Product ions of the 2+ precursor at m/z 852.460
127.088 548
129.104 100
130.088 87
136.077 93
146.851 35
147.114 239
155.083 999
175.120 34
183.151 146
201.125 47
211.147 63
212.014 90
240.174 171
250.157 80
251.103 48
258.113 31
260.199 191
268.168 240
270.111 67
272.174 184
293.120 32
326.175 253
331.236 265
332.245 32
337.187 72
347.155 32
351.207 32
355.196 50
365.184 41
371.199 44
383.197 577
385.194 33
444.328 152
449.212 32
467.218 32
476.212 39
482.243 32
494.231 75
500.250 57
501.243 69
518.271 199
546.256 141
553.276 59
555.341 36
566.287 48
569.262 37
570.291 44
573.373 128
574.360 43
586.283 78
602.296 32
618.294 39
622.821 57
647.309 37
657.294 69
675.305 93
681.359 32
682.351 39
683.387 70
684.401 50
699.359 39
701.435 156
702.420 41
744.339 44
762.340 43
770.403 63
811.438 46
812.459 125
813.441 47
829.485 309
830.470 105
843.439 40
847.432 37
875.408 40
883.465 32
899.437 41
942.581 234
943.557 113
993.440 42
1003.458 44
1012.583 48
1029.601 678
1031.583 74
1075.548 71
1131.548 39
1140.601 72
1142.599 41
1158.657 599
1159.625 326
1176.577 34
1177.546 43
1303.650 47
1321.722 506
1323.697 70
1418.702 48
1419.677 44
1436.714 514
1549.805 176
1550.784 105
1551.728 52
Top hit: GPLDYESLQQELALK
Assignment confidence: 0.99
PTMs: none; Elemental formula: C76H122N18O26; Calculated mass: 1702.8778 Da; Protein's organism: Homo sapiens; Cleavage: one end was not made by the enzyme; Residues whose order the peaks leave open: G1-P2
Fragment matches: 127.09 a2, 129.10 y1-H2O, 130.09 y1-NH3, 136.08 imm(Y), 147.11 y1, 155.08 b2, 183.15 internal-PL-CO, 201.13 internal-SL, 211.15 internal-PL, 240.17 a3, 250.16 b3-H2O, 258.11 internal-QE, 260.20 y2, 268.17 b3, 326.18 internal-PLD, 331.24 y3, 365.18 b4-H2O, 371.20 internal-QEL, 383.20 b4, 444.33 y4, 546.26 b5, 573.37 y5, 647.31 a6, 657.29 b6-H2O, 675.31 b6, 684.40 y6-NH3, 701.44 y6, 744.34 b7-H2O, 762.34 b7, 812.46 y7-NH3, 829.49 y7, 843.44 prec-H2O++, 847.43 a8, 875.41 b8, 942.58 y8, 1012.58 y9-NH3, 1029.60 y9, 1131.55 b10, 1158.66 y10, 1321.72 y11, 1418.70 y12-H2O, 1436.71 y12, 1549.81 y13

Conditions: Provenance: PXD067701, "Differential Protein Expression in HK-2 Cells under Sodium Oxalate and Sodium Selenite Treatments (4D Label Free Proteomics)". The biological source of the sample is Homo sapiens. Urea lysis, FASP trypsin digestion; nanoLC (EASY nLC 1200, 30 cm C18, 150 min gradient) on Q Exactive HF-X, data-dependent acquisition, HCD top 60. Recorded for this sample: strain: HK-2; material: cells; treatment: sodium oxalate. enzyme=trypsin. Fragmentation mode: HCD.